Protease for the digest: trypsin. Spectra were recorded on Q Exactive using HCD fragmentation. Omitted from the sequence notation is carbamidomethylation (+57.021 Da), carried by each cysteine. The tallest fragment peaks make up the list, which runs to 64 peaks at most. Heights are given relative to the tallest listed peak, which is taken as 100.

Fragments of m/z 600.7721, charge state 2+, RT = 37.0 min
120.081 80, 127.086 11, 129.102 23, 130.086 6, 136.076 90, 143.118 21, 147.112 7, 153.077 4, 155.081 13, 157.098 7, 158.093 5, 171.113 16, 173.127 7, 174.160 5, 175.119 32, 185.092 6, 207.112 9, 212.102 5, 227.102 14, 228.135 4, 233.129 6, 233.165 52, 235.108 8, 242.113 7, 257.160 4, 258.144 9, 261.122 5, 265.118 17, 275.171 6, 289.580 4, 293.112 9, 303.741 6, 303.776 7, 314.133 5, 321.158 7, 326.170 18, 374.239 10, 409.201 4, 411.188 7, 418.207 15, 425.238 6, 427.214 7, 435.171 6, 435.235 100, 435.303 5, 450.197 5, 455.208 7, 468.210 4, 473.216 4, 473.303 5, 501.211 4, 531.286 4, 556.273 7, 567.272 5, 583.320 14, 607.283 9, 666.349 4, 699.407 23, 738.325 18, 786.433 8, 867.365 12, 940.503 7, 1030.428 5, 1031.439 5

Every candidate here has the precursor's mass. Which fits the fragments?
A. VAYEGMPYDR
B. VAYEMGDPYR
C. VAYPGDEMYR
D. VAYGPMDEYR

B, i.e. VAYEMGDPYR. Tally of matched b and y ions: 5 for A, 7 for B, 4 for C and 4 for D.

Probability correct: 99%
Assigned peaks: {"136.08": "immonium Y", "143.12": "a2", "158.09": "y1-17", "171.11": "b2", "175.12": "y1", "321.16": "y2-17", "418.21": "y3-17", "435.24": "y3", "607.28": "y5", "738.33": "y6", "867.37": "y7", "1030.43": "y8", "1031.44": "y8 13C"}
Likely also present: FIGPSPEVVQK/2 at m/z 600.84, with y1 147.11, y2 275.17, y3 374.24, y6 699.41, y7 786.43, y9 940.50